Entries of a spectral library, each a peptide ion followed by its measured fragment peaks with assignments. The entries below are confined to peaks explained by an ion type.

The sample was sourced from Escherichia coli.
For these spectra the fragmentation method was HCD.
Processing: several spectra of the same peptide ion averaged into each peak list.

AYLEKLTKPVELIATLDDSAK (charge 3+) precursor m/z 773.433
169.135	199 (PV-CO internal)
197.130	152 (PV internal)
207.114	650 (a(2))
235.109	626 (b(2))
305.184	173 (y(3))
326.174	151 (PVE internal)
348.195	199 (b(3))
420.212	171 (y(4))
439.259	139 (PVEL internal)
477.238	113 (b(4))
535.239	143 (y(5))
648.324	174 (y(6))
693.411	84 (b(12)(2+))
718.420	167 (b(6))
749.372	476 (y(7))
801.455	97 (b(7)-H2O)
819.468	191 (b(7))
820.410	999 (y(8))
921.541	128 (y(17)(2+))
933.495	507 (y(9))
986.063	100 (y(18)(2+))
1042.608	103 (y(19)(2+))
1046.580	243 (y(10))
1175.625	228 (y(11))
1371.748	252 (y(13))
Match probability: 0.99

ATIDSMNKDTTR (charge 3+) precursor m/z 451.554
104.053	236 (immonium M)
145.097	629 (a(2))
173.092	397 (b(2))
175.119	673 (y(1))
201.124	185 (ID-CO internal)
229.118	193 (ID internal)
367.693	151 (y(6)(2+))
377.215	395 (y(3))
433.214	155 (y(7)(2+))
476.730	658 (y(8)(2+))
492.242	432 (y(4))
525.238	145 (y(9)-H2O(2+))
525.732	216 (y(9)-NH3(2+))
534.244	999 (y(9)(2+))
590.786	499 (y(10)(2+))
620.337	299 (y(5))
641.309	146 (y(11)(2+))
734.380	540 (y(6))
865.419	170 (y(7))
952.453	269 (y(8))
1067.480	384 (y(9))
Match probability: 0.99

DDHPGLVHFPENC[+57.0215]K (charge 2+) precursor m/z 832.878
307.143	303 (y(2))
350.109	413 (b(3)-H2O)
368.120	999 (b(3))
421.186	262 (y(3))
635.278	112 (b(6))
647.281	857 (y(5))
734.345	200 (b(7))
794.349	307 (y(6))
871.404	234 (b(8))
931.410	204 (y(7))
1018.471	142 (b(9))
1297.636	532 (y(11))
Match probability: 0.99